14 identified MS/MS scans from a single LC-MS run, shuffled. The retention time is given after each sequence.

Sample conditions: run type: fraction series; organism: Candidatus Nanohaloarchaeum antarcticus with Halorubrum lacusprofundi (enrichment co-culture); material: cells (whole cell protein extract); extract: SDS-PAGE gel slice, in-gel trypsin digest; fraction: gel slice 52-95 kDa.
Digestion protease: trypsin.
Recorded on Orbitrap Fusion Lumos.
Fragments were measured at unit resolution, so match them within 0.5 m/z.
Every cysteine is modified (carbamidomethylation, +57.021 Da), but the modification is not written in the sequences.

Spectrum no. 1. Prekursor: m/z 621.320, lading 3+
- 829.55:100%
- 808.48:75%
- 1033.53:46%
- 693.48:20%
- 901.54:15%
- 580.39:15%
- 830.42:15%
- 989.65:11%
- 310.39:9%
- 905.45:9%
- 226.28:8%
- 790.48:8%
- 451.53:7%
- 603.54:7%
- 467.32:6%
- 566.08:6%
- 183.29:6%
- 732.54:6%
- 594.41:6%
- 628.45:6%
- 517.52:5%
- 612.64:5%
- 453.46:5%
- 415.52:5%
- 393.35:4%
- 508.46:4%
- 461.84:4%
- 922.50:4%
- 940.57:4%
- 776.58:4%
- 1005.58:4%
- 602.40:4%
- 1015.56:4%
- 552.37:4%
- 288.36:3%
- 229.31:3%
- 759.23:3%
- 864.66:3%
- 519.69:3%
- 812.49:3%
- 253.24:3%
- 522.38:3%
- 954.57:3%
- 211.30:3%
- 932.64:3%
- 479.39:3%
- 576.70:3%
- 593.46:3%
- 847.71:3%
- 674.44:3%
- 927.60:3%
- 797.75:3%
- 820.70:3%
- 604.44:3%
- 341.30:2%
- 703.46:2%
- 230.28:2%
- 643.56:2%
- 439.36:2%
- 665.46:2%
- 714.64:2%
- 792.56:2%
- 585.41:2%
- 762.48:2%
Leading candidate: DVDHLIDPQPLPEFAR (0.99)
Identified fragments: 393.35 (y(3)), 522.38 (y(4)), 310.39 (y(5)++), 732.54 (y(6)), 829.55 (y(7)), 479.39 (y(8)++), 585.41 (y(10)++), 467.32 (b(4)), 580.39 (b(5)), 693.48 (b(6)), 808.48 (b(7)), 905.45 (b(8)), 453.46 (b(8)++), 1033.53 (b(9)), 602.40 (y(5)-NH3), 812.49 (y(7)-NH3), 790.48 (b(7)-H2O), 1015.56 (b(9)-H2O), 830.42 (y(7) iso1)
Eluted at 35.8 min

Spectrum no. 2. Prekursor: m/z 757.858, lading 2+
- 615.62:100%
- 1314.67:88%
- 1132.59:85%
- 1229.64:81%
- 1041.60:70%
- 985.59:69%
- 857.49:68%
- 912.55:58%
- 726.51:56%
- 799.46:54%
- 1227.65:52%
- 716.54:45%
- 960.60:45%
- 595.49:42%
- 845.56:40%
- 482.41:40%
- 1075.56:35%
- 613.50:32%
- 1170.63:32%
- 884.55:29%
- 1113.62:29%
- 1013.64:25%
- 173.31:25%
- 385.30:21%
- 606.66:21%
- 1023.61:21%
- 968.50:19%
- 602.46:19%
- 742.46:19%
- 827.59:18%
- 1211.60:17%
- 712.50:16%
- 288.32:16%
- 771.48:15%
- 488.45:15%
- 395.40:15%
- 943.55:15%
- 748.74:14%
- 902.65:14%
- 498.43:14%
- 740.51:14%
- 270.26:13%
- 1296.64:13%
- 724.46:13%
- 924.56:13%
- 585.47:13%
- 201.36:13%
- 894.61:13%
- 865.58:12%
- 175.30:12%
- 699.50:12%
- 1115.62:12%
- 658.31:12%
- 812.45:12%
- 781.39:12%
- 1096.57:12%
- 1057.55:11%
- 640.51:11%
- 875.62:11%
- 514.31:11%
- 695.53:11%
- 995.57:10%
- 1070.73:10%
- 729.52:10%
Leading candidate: SLSGGQQMMLSYGR (0.99)
Identified fragments: 175.30 (y(1)), 395.40 (y(3)), 482.41 (y(4)), 595.49 (y(5)), 726.51 (y(6)), 857.49 (y(7)), 985.59 (y(8)), 1113.62 (y(9)), 1170.63 (y(10)), 1227.65 (y(11)), 1314.67 (y(12)), 201.36 (b(2)), 288.32 (b(3)), 658.31 (b(7)), 968.50 (y(8)-NH3), 1096.57 (y(9)-NH3), 1296.64 (y(12)-H2O), 270.26 (b(3)-H2O), 771.48 (b(8)-H2O), 173.31 (a(2))
Eluted at 30.9 min

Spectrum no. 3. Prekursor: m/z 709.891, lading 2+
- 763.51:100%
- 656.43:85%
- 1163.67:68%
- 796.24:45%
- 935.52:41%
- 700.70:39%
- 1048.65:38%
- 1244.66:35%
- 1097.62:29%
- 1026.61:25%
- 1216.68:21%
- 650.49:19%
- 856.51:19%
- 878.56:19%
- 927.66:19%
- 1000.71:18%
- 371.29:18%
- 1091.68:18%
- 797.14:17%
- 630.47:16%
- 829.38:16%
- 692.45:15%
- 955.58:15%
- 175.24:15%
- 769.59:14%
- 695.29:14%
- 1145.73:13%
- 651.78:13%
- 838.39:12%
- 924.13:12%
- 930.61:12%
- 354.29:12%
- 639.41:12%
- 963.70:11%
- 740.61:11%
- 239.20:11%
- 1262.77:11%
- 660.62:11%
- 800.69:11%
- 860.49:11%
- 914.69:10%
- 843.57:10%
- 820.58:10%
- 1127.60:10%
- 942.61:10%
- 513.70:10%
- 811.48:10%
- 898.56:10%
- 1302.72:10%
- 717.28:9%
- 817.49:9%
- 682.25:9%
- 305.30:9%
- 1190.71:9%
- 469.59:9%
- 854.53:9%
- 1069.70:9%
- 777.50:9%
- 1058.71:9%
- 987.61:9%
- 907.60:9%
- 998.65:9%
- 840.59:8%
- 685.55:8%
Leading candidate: VRDLGDISVAAFR (0.99)
Identified fragments: 175.24 (y(1)), 650.49 (y(6)), 763.51 (y(7)), 878.56 (y(8)), 935.52 (y(9)), 1048.65 (y(10)), 1163.67 (y(11)), 660.62 (y(12)++), 371.29 (b(3)), 656.43 (b(6)), 769.59 (b(7)), 856.51 (b(8)), 955.58 (b(9)), 1026.61 (b(10)), 1097.62 (b(11)), 1244.66 (b(12)), 860.49 (y(8)-H2O), 1302.72 (y(12)-NH3), 239.20 (b(2)-NH3), 354.29 (b(3)-NH3), 639.41 (b(6)-NH3), 998.65 (a(10)), 1069.70 (a(11)), 1216.68 (a(12)), 700.70 (precursor-H2O++)
Eluted at 32.6 min

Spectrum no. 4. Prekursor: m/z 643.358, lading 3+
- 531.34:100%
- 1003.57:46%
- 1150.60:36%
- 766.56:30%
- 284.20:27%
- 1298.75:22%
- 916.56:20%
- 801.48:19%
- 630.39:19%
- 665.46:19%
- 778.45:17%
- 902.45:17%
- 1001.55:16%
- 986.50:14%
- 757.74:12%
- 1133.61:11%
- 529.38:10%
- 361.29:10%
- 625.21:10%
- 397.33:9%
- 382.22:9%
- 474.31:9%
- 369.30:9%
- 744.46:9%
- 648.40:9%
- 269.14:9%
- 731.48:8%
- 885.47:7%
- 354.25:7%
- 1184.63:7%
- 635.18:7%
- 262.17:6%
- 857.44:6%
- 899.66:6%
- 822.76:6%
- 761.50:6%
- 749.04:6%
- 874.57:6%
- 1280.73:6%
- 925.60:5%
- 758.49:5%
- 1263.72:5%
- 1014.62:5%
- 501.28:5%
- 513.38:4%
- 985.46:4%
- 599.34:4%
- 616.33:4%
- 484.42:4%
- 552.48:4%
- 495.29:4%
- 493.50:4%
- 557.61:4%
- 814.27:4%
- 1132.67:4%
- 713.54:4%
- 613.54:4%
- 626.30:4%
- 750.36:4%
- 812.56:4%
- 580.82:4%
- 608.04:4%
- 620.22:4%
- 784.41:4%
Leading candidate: LGILPGNIFSDGNVGLVSR (0.99)
Identified fragments: 262.17 (y(2)), 361.29 (y(3)), 474.31 (y(4)), 531.34 (y(5)), 630.39 (y(6)), 744.46 (y(7)), 801.48 (y(8)), 916.56 (y(9)), 1003.57 (y(10)), 1150.60 (y(11)), 1263.72 (y(12)), 766.56 (y(15)++), 284.20 (b(3)), 397.33 (b(4)), 665.46 (b(7)), 778.45 (b(8)), 925.60 (b(9)), 1184.63 (b(12)), 1298.75 (b(13)), 513.38 (y(5)-H2O), 986.50 (y(10)-NH3), 1133.61 (y(11)-NH3), 648.40 (b(7)-NH3), 761.50 (b(8)-NH3), 1280.73 (b(13)-H2O), 369.30 (a(4))
Eluted at 40.9 min

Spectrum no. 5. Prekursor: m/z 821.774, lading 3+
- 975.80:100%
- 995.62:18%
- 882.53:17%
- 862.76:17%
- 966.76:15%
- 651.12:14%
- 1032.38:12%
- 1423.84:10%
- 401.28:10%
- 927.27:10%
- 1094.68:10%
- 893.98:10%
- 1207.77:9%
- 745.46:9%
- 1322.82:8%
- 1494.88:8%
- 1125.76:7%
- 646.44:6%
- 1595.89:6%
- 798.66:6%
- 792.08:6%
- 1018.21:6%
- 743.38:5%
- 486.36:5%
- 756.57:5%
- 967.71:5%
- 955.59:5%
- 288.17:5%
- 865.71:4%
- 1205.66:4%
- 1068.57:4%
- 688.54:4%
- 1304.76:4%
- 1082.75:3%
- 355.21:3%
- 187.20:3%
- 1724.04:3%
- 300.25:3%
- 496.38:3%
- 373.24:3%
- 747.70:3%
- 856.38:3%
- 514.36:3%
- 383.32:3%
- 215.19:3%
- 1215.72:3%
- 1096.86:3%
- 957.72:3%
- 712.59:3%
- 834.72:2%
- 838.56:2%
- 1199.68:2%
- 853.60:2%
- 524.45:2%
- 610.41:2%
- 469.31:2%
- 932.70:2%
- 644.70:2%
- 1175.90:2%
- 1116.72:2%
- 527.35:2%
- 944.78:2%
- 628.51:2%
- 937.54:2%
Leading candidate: LTGELPEGATATDLVLHVTEQLR (0.99)
Identified fragments: 288.17 (y(2)), 646.44 (y(5)), 745.46 (y(6)), 882.53 (y(7)), 995.62 (y(8)), 1094.68 (y(9)), 1207.77 (y(10)), 1322.82 (y(11)), 1423.84 (y(12)), 712.59 (y(12)++), 1494.88 (y(13)), 1595.89 (y(14)), 798.66 (y(14)++), 1724.04 (y(16)), 862.76 (y(16)++), 927.27 (y(17)++), 975.80 (y(18)++), 651.12 (y(18)+++), 1032.38 (y(19)++), 1096.86 (y(20)++), 1175.90 (y(22)++), 215.19 (b(2)), 401.28 (b(4)), 514.36 (b(5)), 527.35 (y(4)-H2O), 1304.76 (y(11)-H2O), 853.60 (y(16)-H2O++), 966.76 (y(18)-H2O++), 383.32 (b(4)-H2O), 496.38 (b(5)-H2O), 187.20 (a(2)), 486.36 (a(5))
Eluted at 40.6 min

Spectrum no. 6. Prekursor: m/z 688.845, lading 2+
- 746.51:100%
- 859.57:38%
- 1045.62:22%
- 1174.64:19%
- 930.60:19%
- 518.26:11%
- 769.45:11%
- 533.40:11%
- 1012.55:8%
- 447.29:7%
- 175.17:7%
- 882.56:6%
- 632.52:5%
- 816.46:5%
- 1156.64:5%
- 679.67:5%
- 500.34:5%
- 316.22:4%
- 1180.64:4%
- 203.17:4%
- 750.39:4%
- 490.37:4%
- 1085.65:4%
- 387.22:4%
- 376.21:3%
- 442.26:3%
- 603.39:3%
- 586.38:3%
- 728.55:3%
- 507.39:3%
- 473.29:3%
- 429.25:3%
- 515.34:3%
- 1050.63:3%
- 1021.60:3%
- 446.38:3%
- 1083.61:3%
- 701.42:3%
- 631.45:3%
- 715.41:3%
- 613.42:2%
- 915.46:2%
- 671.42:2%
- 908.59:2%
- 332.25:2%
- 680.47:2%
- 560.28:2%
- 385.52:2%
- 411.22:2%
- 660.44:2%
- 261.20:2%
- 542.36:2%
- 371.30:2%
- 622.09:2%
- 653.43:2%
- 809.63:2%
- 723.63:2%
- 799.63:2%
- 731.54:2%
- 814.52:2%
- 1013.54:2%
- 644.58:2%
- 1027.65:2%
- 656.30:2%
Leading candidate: AMEDAIGGVSSALR (0.99)
Identified fragments: 446.38 (y(4)), 533.40 (y(5)), 632.52 (y(6)), 746.51 (y(8)), 859.57 (y(9)), 930.60 (y(10)), 1045.62 (y(11)), 1174.64 (y(12)), 653.43 (y(13)++), 203.17 (b(2)), 332.25 (b(3)), 447.29 (b(4)), 518.26 (b(5)), 631.45 (b(6)), 515.34 (y(5)-H2O), 671.42 (y(7)-H2O), 728.55 (y(8)-H2O), 1027.65 (y(11)-H2O), 1156.64 (y(12)-H2O), 429.25 (b(4)-H2O), 500.34 (b(5)-H2O), 613.42 (b(6)-H2O), 603.39 (a(6)), 816.46 (a(9))
Eluted at 32.1 min

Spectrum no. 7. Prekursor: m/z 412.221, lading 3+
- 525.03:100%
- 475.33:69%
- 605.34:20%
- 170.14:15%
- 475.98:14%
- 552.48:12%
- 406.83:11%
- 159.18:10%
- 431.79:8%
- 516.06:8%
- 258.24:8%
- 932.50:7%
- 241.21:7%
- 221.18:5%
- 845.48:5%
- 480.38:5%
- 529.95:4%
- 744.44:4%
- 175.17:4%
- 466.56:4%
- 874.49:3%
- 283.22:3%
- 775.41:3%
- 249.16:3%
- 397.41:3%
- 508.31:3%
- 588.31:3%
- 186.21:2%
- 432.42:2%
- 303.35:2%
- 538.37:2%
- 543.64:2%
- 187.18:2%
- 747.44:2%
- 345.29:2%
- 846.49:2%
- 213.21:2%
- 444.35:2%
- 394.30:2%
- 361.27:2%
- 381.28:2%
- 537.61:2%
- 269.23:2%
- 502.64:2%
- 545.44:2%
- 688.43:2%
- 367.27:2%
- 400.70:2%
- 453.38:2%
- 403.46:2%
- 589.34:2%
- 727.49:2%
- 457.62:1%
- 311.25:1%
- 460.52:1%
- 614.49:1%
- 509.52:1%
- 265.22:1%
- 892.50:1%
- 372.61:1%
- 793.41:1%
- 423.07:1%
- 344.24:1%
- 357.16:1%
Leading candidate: WVSTRPFWR (0.99)
Identified fragments: 175.17 (y(1)), 508.31 (y(3)), 605.34 (y(4)), 303.35 (y(4)++), 431.79 (y(6)++), 475.33 (y(7)++), 525.03 (y(8)++), 874.49 (b(7)), 744.44 (y(5)-NH3), 845.48 (y(6)-NH3), 932.50 (y(7)-NH3), 516.06 (y(8)-H2O++), 258.24 (a(2)), 345.29 (a(3)), 159.18 (imm W), 846.49 (y(6)-NH3 iso1)
Eluted at 31.5 min

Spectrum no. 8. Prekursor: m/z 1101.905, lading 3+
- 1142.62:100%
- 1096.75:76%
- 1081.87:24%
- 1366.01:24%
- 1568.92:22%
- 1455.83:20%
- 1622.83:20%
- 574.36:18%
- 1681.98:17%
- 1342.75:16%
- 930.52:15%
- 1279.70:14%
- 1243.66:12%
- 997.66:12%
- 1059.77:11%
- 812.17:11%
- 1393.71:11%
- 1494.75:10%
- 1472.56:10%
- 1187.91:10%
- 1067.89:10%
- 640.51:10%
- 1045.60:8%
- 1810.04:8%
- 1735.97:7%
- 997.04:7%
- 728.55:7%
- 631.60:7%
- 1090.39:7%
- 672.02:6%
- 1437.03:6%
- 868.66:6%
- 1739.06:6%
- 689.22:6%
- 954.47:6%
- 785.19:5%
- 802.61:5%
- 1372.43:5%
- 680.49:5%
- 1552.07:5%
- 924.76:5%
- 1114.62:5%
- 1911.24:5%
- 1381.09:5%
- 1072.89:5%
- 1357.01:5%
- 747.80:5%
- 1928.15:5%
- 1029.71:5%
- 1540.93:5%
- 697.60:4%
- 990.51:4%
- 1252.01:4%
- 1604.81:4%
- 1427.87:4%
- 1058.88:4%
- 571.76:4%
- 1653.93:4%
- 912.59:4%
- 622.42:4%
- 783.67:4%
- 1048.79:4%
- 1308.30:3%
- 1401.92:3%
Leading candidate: SIDEVSLVRDEVLLIGATNHPDQLDAAAWR (0.99)
Identified fragments: 574.36 (y(5)), 802.61 (y(7)), 930.52 (y(8)), 1045.60 (y(9)), 1142.62 (y(10)), 571.76 (y(10)++), 1279.70 (y(11)), 640.51 (y(11)++), 1393.71 (y(12)), 697.60 (y(12)++), 1494.75 (y(13)), 783.67 (y(14)++), 1622.83 (y(15)), 812.17 (y(15)++), 1735.97 (y(16)), 868.66 (y(16)++), 1114.62 (b(10)), 1243.66 (b(11)), 622.42 (b(11)++), 1342.75 (b(12)), 672.02 (b(12)++), 1455.83 (b(13)), 728.55 (b(13)++), 1568.92 (b(14)), 785.19 (b(14)++), 1681.98 (b(15)), 1739.06 (b(16)), 1810.04 (b(17)), 1911.24 (b(18)), 1081.87 (b(20)++), 1187.91 (b(22)++), 1308.30 (b(24)++), 1366.01 (b(25)++), 1437.03 (b(27)++), 1472.56 (b(28)++), 912.59 (y(8)-H2O), 1604.81 (y(15)-H2O), 1540.93 (a(14))
Eluted at 40.8 min

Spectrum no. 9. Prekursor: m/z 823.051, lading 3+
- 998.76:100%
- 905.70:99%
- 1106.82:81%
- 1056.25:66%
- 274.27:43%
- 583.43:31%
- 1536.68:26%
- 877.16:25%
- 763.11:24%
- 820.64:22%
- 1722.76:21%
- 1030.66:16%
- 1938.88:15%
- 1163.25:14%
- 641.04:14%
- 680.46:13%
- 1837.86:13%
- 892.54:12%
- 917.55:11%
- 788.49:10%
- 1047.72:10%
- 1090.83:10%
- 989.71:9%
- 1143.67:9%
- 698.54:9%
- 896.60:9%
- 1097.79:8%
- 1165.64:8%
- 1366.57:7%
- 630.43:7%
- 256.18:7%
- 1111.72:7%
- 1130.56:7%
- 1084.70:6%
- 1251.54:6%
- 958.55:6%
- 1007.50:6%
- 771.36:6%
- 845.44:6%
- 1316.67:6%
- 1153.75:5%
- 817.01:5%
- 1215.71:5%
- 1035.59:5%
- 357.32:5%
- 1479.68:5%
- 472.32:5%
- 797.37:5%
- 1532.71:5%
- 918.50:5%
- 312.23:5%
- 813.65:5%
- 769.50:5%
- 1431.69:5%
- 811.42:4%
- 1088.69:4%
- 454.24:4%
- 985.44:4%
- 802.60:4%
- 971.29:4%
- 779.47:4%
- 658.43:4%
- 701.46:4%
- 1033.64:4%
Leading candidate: AALTDWGLDEDDIRTDQYDVR (0.99)
Identified fragments: 274.27 (y(2)), 680.46 (y(5)), 1165.64 (y(9)), 583.43 (y(9)++), 641.04 (y(10)++), 698.54 (y(11)++), 763.11 (y(12)++), 820.64 (y(13)++), 877.16 (y(14)++), 905.70 (y(15)++), 998.76 (y(16)++), 1056.25 (y(17)++), 1106.82 (y(18)++), 1163.25 (y(19)++), 357.32 (b(4)), 472.32 (b(5)), 658.43 (b(6)), 958.55 (b(17)++), 1035.59 (y(8)-NH3), 989.71 (y(16)-H2O++), 454.24 (b(5)-H2O), 1088.69 (b(19)-H2O++), 896.60 (y(7) or y(15)-H2O++), 1097.79 (b(19)++ or y(18)-H2O++)
Eluted at 34.5 min

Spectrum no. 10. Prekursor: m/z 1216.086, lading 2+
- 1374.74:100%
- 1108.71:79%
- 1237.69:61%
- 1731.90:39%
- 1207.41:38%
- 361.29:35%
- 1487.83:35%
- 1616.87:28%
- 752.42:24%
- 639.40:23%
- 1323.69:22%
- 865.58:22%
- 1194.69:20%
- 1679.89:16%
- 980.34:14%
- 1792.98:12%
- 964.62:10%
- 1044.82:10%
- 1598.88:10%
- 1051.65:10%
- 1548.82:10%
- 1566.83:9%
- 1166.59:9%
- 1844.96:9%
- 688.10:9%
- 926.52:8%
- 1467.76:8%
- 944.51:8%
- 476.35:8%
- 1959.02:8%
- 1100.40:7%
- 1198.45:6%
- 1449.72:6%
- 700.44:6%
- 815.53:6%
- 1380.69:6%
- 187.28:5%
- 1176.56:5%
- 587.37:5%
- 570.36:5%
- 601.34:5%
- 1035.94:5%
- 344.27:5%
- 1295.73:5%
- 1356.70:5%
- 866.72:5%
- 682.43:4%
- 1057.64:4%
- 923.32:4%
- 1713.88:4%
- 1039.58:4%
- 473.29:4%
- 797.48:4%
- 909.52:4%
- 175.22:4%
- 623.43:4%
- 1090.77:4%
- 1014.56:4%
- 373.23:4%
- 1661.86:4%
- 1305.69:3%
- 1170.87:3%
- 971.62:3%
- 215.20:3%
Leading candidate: TIEENLDELHEGSVIIYDGER (0.99)
Identified fragments: 175.22 (y(1)), 361.29 (y(3)), 476.35 (y(4)), 639.40 (y(5)), 752.42 (y(6)), 865.58 (y(7)), 964.62 (y(8)), 1051.65 (y(9)), 1108.71 (y(10)), 1237.69 (y(11)), 1374.74 (y(12)), 688.10 (y(12)++), 1487.83 (y(13)), 1616.87 (y(14)), 1731.90 (y(15)), 1844.96 (y(16)), 923.32 (y(16)++), 1959.02 (y(17)), 980.34 (y(17)++), 1044.82 (y(18)++), 215.20 (b(2)), 473.29 (b(4)), 587.37 (b(5)), 700.44 (b(6)), 815.53 (b(7)), 944.51 (b(8)), 1057.64 (b(9)), 1194.69 (b(10)), 1323.69 (b(11)), 1380.69 (b(12)), 1467.76 (b(13)), 1566.83 (b(14)), 1679.89 (b(15)), 1792.98 (b(16)), 1090.77 (y(10)-H2O), 1356.70 (y(12)-H2O), 1598.88 (y(14)-H2O), 1713.88 (y(15)-H2O), 570.36 (b(5)-NH3), 682.43 (b(6)-H2O), 797.48 (b(7)-H2O), 926.52 (b(8)-H2O), 1039.58 (b(9)-H2O), 1176.56 (b(10)-H2O), 1305.69 (b(11)-H2O), 1449.72 (b(13)-H2O), 1548.82 (b(14)-H2O), 1661.86 (b(15)-H2O), 187.28 (a(2)), 1166.59 (a(10)), 1295.73 (a(11)), 1207.41 (precursor-H2O++)
Eluted at 34.4 min

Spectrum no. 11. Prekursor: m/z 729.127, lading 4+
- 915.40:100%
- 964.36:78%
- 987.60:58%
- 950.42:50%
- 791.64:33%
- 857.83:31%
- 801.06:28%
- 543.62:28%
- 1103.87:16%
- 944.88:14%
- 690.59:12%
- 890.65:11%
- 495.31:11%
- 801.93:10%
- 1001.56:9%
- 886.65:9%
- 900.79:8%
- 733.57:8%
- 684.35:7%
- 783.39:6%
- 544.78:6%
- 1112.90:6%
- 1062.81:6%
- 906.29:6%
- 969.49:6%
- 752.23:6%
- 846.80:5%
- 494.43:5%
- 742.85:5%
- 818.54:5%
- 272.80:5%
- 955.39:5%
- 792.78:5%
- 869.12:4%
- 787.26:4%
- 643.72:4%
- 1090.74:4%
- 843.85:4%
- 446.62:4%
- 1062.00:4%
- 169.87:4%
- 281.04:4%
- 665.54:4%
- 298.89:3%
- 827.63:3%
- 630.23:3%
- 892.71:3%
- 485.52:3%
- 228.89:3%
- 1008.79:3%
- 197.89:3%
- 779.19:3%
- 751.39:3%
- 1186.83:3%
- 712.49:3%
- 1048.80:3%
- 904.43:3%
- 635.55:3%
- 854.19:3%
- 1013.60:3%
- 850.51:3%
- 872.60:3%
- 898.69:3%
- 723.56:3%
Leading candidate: LWDRVTDDGRDATVLNVPVTFPPSSR (0.99)
Identified fragments: 543.62 (y(5)), 690.59 (y(6)), 791.64 (y(7)), 890.65 (y(8)), 987.60 (y(9)), 886.65 (b(7)), 1001.56 (b(8)), 801.06 (b(14)++), 857.83 (b(15)++), 964.36 (b(17)++), 1112.90 (b(20)++), 1103.87 (b(20)-H2O++), 544.78 (y(5) iso1), 792.78 (y(7) iso1)
Eluted at 35.6 min

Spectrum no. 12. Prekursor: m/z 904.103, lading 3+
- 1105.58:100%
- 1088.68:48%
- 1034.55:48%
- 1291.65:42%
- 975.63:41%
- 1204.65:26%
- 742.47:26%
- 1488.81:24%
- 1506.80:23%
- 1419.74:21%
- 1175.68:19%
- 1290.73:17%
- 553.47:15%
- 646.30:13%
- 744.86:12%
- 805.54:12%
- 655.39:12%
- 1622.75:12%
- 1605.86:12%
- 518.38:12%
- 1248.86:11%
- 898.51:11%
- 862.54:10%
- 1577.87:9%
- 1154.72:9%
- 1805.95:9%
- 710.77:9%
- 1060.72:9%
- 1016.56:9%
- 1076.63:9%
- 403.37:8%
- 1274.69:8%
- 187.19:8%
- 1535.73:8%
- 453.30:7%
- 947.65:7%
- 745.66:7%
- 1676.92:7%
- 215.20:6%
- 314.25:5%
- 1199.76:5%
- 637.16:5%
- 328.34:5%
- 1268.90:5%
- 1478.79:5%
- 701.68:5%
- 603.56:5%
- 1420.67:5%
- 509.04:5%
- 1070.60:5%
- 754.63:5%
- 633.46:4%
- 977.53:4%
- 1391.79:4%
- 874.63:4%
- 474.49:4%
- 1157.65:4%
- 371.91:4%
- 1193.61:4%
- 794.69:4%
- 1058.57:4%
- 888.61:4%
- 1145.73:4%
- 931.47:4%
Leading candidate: TLVYRGDGLLSDESVAEYSHDVER (0.99)
Identified fragments: 518.38 (y(4)), 655.39 (y(5)), 328.34 (y(5)++), 742.47 (y(6)), 371.91 (y(6)++), 453.30 (y(7)++), 1034.55 (y(8)), 1105.58 (y(9)), 553.47 (y(9)++), 1204.65 (y(10)), 1291.65 (y(11)), 474.49 (y(12)+++), 1535.73 (y(13)), 1622.75 (y(14)), 1248.86 (y(22)++), 215.20 (b(2)), 314.25 (b(3)), 633.46 (b(5)), 805.54 (b(7)), 862.54 (b(8)), 975.63 (b(9)), 1088.68 (b(10)), 1175.68 (b(11)), 1290.73 (b(12)), 1419.74 (b(13)), 1506.80 (b(14)), 1605.86 (b(15)), 1676.92 (b(16)), 1805.95 (b(17)), 1154.72 (b(21)++), 1268.90 (b(23)++), 1016.56 (y(8)-H2O), 1274.69 (y(11)-NH3), 1070.60 (b(10)-H2O), 1157.65 (b(11)-H2O), 1488.81 (b(14)-H2O), 744.86 (b(14)-H2O++), 1145.73 (b(21)-H2O++), 187.19 (a(2)), 947.65 (a(9)), 1060.72 (a(10)), 1577.87 (a(15)), 403.37 (y(3) or b(7)++), 646.30 (b(12)++ or y(11)++), 710.77 (b(13)++ or y(12)++), 898.51 (precursor-H2O+++)
Eluted at 32.2 min

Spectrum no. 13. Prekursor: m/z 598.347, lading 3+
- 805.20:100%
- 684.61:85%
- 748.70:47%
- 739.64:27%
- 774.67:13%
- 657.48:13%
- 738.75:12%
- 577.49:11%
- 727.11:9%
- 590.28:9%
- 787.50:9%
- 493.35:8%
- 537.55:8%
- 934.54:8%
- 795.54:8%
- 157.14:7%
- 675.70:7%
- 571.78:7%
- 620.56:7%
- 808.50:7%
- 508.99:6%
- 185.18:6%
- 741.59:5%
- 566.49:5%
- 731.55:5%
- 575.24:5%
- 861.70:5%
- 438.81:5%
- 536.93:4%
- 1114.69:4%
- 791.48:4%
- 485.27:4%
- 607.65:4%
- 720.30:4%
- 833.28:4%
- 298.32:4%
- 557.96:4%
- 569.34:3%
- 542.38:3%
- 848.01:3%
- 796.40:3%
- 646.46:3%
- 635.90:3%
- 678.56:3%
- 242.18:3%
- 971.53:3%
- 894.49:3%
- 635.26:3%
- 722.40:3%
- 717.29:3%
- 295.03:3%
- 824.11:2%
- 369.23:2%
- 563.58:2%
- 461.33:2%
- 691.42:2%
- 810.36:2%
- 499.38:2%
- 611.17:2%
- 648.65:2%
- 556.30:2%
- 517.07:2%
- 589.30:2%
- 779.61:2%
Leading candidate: ALLQPRPLEEIRTEK (0.99)
Identified fragments: 646.46 (y(5)), 1114.69 (y(9)), 557.96 (y(9)++), 635.90 (y(10)++), 684.61 (y(11)++), 748.70 (y(12)++), 805.20 (y(13)++), 185.18 (b(2)), 298.32 (b(3)), 824.11 (b(14)++), 739.64 (y(12)-H2O++), 493.35 (y(12)-H2O+++), 157.14 (a(2))
Eluted at 29.1 min

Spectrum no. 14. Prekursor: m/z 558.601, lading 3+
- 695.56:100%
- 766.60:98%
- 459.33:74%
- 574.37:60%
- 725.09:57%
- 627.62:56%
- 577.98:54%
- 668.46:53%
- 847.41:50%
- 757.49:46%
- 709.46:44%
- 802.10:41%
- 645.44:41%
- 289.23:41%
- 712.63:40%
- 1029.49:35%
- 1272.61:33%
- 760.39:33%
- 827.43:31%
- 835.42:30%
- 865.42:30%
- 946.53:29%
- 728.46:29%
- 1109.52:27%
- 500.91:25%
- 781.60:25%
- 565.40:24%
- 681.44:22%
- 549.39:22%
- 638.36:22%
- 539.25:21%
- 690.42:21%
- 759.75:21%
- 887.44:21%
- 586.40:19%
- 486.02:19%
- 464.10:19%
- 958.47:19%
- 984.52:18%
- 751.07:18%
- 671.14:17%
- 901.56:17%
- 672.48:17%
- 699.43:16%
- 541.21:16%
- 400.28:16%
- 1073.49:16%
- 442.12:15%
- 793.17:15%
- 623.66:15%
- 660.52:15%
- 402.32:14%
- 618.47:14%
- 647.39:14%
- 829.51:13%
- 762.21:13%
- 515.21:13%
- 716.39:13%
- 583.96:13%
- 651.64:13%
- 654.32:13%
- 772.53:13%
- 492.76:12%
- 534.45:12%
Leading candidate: AAGIDHYVSDADGIGGR (0.99)
Identified fragments: 289.23 (y(3)), 402.32 (y(4)), 459.33 (y(5)), 574.37 (y(6)), 645.44 (y(7)), 760.39 (y(8)), 847.41 (y(9)), 946.53 (y(10)), 1109.52 (y(11)), 681.44 (y(13)++), 766.60 (y(15)++), 802.10 (y(16)++), 565.40 (b(6)), 728.46 (b(7)), 827.43 (b(8)), 1029.49 (b(10)), 515.21 (b(10)++), 1272.61 (b(13)), 672.48 (y(13)-H2O++), 400.28 (a(5))
Eluted at 28.3 min